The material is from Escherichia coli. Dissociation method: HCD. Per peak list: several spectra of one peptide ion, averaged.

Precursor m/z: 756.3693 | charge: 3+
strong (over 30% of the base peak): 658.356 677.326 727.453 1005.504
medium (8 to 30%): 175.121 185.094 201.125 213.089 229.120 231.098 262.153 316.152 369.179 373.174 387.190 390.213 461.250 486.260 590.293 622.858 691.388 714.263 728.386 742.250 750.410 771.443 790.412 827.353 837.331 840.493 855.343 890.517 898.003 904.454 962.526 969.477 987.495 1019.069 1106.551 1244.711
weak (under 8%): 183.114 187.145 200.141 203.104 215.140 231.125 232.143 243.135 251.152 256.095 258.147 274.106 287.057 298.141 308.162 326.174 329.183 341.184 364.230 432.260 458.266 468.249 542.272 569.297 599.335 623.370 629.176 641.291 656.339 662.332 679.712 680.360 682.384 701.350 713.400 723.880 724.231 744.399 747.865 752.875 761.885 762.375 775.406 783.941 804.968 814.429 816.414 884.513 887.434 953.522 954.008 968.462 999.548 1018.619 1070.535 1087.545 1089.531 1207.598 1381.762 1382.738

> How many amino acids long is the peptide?
Number of residues: 21.

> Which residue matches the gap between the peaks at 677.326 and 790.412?
For a gap of 113.086, the match is leucine or isoleucine (L/I), with residue mass 113.084.

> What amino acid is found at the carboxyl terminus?
Residue: arginine (R).

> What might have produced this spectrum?
LSSAVTN[+45.9877]LNNTTTNLSEAQSR (prob. 0.99)

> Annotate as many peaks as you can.
175.12 is y1 | 183.11 is b2-18 | 201.13 is b2 | 258.15 is internal-SAV | 262.15 is y2 | 329.18 is internal-TNL | 341.18 is b4-18 | 390.21 is y3 | 458.27 is b5 | 461.25 is y4 | 590.29 is y5 | 677.33 is y6 | 790.41 is y7 | 887.43 is y8-17 | 904.45 is y8 | 987.50 is y9-18 | 1005.50 is y9 | 1089.53 is y10-17 | 1106.55 is y10 | 1207.60 is y11

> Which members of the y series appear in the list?
y1, y2, y3, y4, y5, y6, y7, y8, y9, y10 and y11.